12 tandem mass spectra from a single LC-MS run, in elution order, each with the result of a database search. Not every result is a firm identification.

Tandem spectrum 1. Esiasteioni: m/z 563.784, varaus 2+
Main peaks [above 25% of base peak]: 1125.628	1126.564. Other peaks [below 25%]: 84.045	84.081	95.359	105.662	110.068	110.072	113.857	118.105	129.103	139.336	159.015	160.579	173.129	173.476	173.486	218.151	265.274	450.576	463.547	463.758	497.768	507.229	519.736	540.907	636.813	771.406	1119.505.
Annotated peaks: -
Hits: unassigned

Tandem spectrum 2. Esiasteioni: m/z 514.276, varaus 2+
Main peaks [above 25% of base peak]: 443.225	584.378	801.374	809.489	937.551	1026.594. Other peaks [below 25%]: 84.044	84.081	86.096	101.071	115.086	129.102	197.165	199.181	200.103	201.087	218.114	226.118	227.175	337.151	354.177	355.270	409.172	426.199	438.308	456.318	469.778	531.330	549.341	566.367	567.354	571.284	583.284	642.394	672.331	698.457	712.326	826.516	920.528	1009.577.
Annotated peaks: -
Hits: unknown
Seems to contain ions of: KLLTQPQQA, charge 2, m/z 513.80; its peaks: 218.114 = y(2); 355.270 = b(3); 443.225 = y(4); 456.318 = b(4); 571.284 = y(5); 584.378 = b(5); 672.331 = y(6); 809.489 = b(7); 937.551 = b(8)

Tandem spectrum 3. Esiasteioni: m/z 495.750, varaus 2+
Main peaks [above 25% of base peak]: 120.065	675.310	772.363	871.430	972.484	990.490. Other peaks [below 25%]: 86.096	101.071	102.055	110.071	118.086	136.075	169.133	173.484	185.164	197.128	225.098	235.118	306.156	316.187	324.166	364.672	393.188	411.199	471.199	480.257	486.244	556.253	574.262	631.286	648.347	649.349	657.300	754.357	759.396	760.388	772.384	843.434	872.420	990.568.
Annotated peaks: 120.065 = y(1); 316.187 = y(3); 324.166 = b(3); 411.199 = b(4); 574.262 = b(5); 675.310 = b(6); 772.363 = b(7); 871.430 = b(8); 102.055 = y(1)-H2O; 306.156 = b(3)-H2O; 393.188 = b(4)-H2O; 556.253 = b(5)-H2O; 657.300 = b(6)-H2O; 754.357 = b(7)-H2O; 843.434 = a(8); 990.490 = parent; 169.133 = int(PV-CO); 197.128 = int(PV); 225.098 = int(HS); 110.071 = H immonium; 136.075 = Y immonium
Hits:
1. SVHSYTPVT: probable

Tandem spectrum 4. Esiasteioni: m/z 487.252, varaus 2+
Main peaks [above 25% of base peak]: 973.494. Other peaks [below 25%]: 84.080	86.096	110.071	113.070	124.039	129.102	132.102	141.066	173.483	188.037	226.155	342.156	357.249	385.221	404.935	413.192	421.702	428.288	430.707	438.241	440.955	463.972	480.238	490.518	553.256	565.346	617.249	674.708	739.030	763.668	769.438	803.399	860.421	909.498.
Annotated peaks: 132.102 = y(1); 357.249 = y(3); 428.288 = y(4); 565.346 = y(5); 769.438 = y(7); 385.221 = y(7)^2+; 617.249 = b(6); 421.702 = b(8)^2+; 141.066 = b(2)-CH4SO; 413.192 = b(8)-NH3^2+; 973.494 = parent; 84.080 = K-NH3 immonium; 86.096 = L/I immonium; 110.071 = H immonium
Hits:
1. GM[Oxidation]GFHAPKI: probable

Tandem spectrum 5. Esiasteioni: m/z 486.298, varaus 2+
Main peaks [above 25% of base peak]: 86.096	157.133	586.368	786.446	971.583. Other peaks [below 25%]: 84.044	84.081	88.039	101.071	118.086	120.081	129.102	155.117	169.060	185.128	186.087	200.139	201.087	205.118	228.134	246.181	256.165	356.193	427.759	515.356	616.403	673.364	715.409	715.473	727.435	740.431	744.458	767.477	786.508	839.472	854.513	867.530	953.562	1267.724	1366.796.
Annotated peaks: 118.086 = y(1); 246.181 = y(2); 515.356 = y(5); 715.473 = y(7); 786.508 = y(8); 186.087 = b(2); 854.513 = b(9); 427.759 = b(9)^2+; 169.060 = b(2)-NH3; 971.583 = parent; 84.044 = Q-NH3 immonium; 84.081 = K-NH3 immonium; 86.096 = L/I immonium; 101.071 = Q immonium
Hits:
1. GQASLGVIKV: probable
Looks chimeric with: NLQGKILSV, charge 2, m/z 486.30; its peaks: 205.118 = y(2); 228.134 = b(2); 356.193 = b(3); 616.403 = y(6); 744.458 = y(7); 767.477 = b(7)

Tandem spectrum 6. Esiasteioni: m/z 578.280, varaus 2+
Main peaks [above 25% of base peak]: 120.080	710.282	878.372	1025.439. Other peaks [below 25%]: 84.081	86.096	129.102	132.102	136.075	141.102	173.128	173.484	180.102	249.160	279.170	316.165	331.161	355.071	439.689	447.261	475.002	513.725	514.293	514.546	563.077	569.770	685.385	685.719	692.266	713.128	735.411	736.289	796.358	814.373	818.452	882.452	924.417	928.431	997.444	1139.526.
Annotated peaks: -
Hits: no peptide assigned

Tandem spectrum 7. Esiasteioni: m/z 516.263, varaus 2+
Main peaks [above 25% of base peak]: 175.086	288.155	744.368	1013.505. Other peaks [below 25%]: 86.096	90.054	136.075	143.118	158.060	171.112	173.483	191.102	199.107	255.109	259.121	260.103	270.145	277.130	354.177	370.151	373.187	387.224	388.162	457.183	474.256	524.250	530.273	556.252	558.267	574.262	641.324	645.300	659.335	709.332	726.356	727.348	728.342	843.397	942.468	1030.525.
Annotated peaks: -
Hits: unidentified

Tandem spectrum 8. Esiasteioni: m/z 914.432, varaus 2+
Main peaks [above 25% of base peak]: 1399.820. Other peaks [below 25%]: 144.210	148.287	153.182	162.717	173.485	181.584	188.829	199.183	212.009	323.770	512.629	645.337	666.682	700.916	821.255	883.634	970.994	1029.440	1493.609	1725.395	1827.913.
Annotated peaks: -
Hits: not identified

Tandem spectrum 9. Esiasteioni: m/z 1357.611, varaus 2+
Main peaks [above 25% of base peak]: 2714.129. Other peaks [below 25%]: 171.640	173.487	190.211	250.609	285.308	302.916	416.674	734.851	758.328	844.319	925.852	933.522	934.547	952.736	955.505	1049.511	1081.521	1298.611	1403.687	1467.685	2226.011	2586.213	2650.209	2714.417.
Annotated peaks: -
Hits: no reliable match

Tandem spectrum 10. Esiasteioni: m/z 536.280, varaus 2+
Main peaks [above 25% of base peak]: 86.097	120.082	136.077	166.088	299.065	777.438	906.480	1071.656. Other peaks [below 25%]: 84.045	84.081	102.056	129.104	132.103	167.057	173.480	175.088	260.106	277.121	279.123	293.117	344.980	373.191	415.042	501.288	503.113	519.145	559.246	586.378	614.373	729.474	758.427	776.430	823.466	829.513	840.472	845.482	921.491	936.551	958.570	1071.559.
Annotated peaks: -
Hits: none found

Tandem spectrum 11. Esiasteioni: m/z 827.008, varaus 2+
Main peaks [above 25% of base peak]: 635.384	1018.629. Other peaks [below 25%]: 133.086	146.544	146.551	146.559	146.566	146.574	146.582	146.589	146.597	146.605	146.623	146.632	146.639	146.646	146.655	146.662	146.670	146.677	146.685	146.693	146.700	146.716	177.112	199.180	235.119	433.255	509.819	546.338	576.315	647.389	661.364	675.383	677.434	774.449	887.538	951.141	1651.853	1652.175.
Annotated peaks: -
Hits: no peptide assigned

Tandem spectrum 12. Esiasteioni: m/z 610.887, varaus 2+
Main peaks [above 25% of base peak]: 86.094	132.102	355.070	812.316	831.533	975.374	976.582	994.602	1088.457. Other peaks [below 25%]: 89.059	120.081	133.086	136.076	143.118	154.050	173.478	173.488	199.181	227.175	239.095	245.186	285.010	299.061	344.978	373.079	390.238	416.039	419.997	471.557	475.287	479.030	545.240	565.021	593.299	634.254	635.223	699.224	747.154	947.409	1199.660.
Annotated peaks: 132.102 = y(1); 245.186 = y(2); 831.533 = y(7); 994.602 = y(8); 227.175 = b(2); 390.238 = b(3); 976.582 = b(8); 199.181 = a(2); 475.287 = int(TLFL); 86.094 = L/I immonium; 120.081 = F immonium; 136.076 = Y immonium
Hits:
1. ILYPKTLFLL: favoured

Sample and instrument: The sample material stems from Homo sapiens. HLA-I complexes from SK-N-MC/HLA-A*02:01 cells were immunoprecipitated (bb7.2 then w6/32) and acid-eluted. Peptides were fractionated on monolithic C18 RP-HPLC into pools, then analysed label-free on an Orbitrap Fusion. Recorded for this sample: run type: fraction series; strain: SK-N-MC expressing HLA-A*02:01; material: cells; health: Ewing sarcoma; treatment: untreated; extract: HLA class I peptides (bb7.2 immunoprecipitation); fraction: 1. Undigested sample; no protease applied. MS instrument: Orbitrap Fusion.